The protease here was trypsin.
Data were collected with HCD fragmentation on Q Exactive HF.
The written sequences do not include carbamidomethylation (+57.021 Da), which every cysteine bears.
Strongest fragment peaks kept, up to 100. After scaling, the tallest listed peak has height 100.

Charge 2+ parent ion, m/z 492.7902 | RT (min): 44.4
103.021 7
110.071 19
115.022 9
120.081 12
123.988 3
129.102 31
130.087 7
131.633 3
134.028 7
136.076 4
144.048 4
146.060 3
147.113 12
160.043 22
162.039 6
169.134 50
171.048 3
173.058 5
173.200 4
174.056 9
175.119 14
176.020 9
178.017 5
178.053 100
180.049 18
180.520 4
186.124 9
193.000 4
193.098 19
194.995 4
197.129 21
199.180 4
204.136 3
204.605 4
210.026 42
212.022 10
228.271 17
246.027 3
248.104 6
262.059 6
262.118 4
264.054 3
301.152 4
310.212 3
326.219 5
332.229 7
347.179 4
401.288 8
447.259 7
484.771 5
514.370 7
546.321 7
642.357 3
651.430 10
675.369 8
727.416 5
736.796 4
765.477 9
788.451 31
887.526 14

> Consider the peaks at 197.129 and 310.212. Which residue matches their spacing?
Taking the difference yields 113.083, in agreement with leucine or isoleucine (L/I), residue mass 113.084.

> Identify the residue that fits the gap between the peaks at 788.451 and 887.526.
The distance between the peaks is 99.075, which fits the residue mass of valine (V), 99.068.

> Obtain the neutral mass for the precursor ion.
With 1.00728 as the proton mass, (m/z − 1.00728) × 2 = 983.566 Da.

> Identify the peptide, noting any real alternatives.
PVLEVDGKK
Chance of being right: 0.99

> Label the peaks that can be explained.
y1+: 147.113
y3+: 332.229
y4+: 447.259
y5+: 546.321
y6+: 675.369
y7+: 788.451
y8+: 887.526
b2+: 197.129
b3+: 310.212
y1-H2O+: 129.102
y1-NH3+: 130.087
a2+: 169.134
int. DGK: 301.152

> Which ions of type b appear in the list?
b2 and b3.